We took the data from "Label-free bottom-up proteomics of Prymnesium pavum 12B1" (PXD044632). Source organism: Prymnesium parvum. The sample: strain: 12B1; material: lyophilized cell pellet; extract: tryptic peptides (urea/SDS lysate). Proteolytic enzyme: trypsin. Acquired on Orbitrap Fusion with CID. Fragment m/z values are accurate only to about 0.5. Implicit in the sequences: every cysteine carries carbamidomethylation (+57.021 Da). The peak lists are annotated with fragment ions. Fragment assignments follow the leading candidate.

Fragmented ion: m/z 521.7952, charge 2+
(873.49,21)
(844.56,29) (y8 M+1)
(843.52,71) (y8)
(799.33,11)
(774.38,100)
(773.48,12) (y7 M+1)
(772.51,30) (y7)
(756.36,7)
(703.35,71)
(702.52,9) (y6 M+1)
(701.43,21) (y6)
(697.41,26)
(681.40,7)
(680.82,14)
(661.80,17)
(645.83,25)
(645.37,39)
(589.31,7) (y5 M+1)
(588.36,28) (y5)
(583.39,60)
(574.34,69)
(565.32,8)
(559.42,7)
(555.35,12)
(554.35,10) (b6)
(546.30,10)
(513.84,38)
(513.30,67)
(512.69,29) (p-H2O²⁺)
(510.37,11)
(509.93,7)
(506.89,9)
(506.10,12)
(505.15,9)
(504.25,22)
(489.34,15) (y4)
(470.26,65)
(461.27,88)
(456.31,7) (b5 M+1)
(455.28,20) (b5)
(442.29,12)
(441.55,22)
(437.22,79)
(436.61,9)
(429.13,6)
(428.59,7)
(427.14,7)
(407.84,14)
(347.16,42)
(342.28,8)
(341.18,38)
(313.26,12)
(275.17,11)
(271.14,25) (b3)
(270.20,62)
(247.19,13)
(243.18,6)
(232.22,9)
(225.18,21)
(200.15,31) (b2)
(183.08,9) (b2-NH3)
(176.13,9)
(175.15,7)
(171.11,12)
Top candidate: AQAALVNDLK
Estimated confidence: high
Modifications: none; Intensity explained: 22%; Cleavages seen: 5 of 9; Protein match: L-type lectin-like domain-containing protein (AB1Y20_006791, A0AB34J1P1); Taxon: Prymnesium parvum; Observed mass: 1041.576 Da